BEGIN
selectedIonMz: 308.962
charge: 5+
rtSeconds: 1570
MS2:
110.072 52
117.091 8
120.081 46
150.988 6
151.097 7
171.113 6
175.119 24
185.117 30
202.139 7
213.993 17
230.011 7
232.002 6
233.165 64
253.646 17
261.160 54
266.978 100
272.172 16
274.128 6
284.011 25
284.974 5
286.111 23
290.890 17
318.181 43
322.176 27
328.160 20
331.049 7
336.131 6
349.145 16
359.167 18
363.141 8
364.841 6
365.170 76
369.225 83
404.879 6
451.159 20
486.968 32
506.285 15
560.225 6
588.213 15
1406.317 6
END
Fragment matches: 175.12 [y1 +R], 272.17 [y2 +P], 369.23 [y3 +P], 185.12 [y3++], 506.29 [y4 +H], 253.65 [y4++], 322.18 [y5++ +H], 328.16 [y8+++ +SHD], 261.16 [b2 +FL], 318.18 [b3 +G], 233.17 [a2], 171.11 [internal LG], 110.07 [imm(H)], 120.08 [imm(F)]
Candidate sequences:
#1 FLGLQSHDHHPPR (very strong)
Molecular formula: C69H101N23O18 | Calculated monoisotopic mass: 1539.7695 Da | Explained intensity: 52% | Taxon: Homo sapiens | Neutral mass: 1539.774 Da | Residues whose order the peaks leave open: F1-L2, L4-Q5, S6-D8

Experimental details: Derived from Homo sapiens. The protease here was trypsin. Fragmentation type: HCD.